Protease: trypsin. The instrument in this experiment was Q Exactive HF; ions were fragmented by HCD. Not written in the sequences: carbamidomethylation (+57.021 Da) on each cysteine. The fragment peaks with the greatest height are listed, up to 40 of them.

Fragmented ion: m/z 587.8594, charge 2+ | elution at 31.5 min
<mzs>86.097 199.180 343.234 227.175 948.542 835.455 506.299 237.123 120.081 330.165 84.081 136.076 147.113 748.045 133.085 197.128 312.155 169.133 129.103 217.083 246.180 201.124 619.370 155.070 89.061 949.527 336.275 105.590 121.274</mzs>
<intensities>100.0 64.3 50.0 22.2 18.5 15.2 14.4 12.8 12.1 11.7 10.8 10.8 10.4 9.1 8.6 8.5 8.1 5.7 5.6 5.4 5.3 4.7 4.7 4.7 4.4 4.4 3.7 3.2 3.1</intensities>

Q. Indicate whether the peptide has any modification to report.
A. None to report.

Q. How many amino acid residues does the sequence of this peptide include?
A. It has 10 residues.

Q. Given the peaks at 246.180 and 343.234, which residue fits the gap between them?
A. The gap is 97.054, which matches proline (P), residue mass 97.053.

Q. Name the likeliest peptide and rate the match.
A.
1) LIISEIYPVK (99%)

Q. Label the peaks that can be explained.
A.
84.081	immonium K-NH3
86.097	immonium L/I
129.103	y1-H2O
136.076	immonium Y
147.113	y1
169.133	internal PV-CO
197.128	internal PV
199.180	a2
201.124	internal IS
217.083	internal SE
227.175	b2
246.180	y2
312.155	internal ISE-H2O
330.165	internal ISE
343.234	y3
506.299	y4
619.370	y5
835.455	y7
948.542	y8

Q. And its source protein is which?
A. Receptor for activated c kinase (PF3D7_0826700, Q8IBA0), residues 274 to 283.

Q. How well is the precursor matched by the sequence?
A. Using the theoretical m/z of 587.8577, one obtains an error of +2.8 ppm.